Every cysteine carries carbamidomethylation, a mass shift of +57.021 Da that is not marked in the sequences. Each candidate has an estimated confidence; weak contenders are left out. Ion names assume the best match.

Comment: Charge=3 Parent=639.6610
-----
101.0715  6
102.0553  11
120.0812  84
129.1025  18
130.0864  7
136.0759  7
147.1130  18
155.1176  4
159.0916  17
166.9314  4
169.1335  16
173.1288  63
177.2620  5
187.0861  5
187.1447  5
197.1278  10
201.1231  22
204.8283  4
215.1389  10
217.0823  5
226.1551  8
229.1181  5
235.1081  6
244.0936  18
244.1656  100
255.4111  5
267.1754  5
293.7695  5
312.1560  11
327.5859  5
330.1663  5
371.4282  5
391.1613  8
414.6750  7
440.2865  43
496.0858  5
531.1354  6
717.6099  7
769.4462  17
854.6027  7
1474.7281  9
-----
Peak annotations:
mz,ion
147.11,y1
244.17,y2
440.29,y4
769.45,y7
201.12,b2
330.17,b3
129.10,y1-18
130.09,y1-17
226.16,y2-18
312.16,b3-18
173.13,a2
169.13,int PV-28
187.14,int TI-28
197.13,int PV
215.14,int TI
217.08,int DT
229.12,int ID
102.06,Imm-E
120.08,Imm-F
159.09,Imm-W
Best hit: SIEAAWDDFIDTIPVPK (high, 90%)
Modified residues: none
Formula: C89H133N19O28
Calculated mass: 1915.9567 Da
Matched intensity: 78%
Bonds covered: 6 of 16
Source protein: Uncharacterized protein (FUT82_15435, A0A0B7GUU1)
Position in protein: 235-251
Neutral mass: 1915.961 Da
Order not shown by the fragments: S1-I2, A4-I10, D11-I13, P14-V15

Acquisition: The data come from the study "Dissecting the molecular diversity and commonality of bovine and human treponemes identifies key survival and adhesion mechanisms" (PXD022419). Experimental condition: material: cell pellet. Peptides were produced with trypsin as the protease. What were the spectra measured on? Q Exactive.